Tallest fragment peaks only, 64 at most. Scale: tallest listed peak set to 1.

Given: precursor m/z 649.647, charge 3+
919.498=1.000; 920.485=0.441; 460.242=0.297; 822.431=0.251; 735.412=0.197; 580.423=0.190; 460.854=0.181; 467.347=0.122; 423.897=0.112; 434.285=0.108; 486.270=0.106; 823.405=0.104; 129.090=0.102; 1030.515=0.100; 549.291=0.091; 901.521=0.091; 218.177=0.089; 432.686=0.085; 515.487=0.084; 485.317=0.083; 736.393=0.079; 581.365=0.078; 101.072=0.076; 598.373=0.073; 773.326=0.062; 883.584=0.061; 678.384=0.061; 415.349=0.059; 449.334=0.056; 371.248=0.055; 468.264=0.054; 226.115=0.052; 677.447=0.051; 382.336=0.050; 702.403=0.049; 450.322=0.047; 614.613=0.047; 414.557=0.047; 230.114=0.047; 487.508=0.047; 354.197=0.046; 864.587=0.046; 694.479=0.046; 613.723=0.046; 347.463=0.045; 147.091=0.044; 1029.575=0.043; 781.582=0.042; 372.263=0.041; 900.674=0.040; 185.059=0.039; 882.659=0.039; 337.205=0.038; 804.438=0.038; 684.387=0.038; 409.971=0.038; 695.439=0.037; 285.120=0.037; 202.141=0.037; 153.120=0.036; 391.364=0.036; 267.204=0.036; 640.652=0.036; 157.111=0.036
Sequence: ENKLINSTQPSGEDSEAK
Probability correct: 60%
Observed mass: 1945.919 Da
What each peak is: 101.072 -> imm(Q)

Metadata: The sample: run type: standard. Fragment ions were generated by HCD. Origin: chemical peptide synthesis.